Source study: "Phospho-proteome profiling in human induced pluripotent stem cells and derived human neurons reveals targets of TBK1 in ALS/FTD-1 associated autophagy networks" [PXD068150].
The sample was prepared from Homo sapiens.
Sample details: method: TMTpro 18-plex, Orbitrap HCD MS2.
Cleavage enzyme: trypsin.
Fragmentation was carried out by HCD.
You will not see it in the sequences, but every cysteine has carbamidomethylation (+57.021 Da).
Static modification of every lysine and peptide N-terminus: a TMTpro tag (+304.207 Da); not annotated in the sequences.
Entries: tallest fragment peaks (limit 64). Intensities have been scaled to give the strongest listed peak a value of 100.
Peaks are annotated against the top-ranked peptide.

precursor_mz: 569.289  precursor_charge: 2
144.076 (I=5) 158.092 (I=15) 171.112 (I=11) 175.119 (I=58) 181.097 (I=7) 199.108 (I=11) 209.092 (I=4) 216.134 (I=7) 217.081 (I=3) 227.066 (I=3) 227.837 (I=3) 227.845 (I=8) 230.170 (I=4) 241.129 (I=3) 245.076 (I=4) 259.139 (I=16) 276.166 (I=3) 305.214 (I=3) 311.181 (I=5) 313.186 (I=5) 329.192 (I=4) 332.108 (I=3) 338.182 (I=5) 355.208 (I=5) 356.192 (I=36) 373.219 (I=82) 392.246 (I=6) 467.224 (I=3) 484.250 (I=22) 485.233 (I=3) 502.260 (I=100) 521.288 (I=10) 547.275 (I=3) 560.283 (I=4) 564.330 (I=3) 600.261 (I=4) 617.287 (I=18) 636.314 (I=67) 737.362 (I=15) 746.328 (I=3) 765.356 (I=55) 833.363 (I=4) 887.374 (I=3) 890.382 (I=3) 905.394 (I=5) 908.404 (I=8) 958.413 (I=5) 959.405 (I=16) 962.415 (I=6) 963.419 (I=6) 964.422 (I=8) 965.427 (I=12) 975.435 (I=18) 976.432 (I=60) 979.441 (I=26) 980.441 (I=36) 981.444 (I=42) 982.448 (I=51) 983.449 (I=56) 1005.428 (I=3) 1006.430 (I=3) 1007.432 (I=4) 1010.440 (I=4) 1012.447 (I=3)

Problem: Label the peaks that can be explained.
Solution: 175.119 -> y1; 276.166 -> y2; 373.219 -> y3; 502.260 -> y4; 617.287 -> y5; 746.328 -> y6; 392.246 -> b1; 521.288 -> b2; 636.314 -> b3; 765.356 -> b4; 158.092 -> y1-NH3; 259.139 -> y2-NH3; 355.208 -> y3-H2O; 356.192 -> y3-NH3; 484.250 -> y4-H2O; 485.233 -> y4-NH3; 600.261 -> y5-NH3; 737.362 -> a4; 560.283 -> precursor-H2O++; 171.112 -> PT-CO internal; 181.097 -> PT-H2O internal; 199.108 -> PT internal; 217.081 -> ED-CO internal; 227.066 -> ED-H2O internal; 245.076 -> ED internal; 305.214 -> intact tag

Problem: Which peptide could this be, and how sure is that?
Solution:
* SEDEPTR (prob. 0.99)

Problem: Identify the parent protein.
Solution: Transportin-1 (TNPO1, Q92973), residues 67 to 73 (other genes whose proteins hold it: 1).

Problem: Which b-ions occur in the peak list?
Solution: b1, b2, b3 and b4.